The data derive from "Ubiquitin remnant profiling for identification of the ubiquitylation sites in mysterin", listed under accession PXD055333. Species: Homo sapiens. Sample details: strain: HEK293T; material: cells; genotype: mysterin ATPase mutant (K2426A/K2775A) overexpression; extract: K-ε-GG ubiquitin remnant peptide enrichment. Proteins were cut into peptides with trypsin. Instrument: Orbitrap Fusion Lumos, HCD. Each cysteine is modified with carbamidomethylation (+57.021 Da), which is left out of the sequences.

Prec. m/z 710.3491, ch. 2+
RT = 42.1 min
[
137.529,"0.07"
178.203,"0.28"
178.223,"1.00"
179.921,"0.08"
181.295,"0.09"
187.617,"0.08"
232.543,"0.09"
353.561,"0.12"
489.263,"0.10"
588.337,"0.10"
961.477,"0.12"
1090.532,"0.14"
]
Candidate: SK[GG]ENCVVDNIK
ID confidence: 0.90
Precursor mass error: +0.9 ppm; Protein: DNA-directed RNA polymerase I subunit RPA2 (POLR1B, Q9H9Y6)
Annotated peaks:
- 489.26: y4
- 588.34: y5
- 961.48: y8
- 1090.53: y9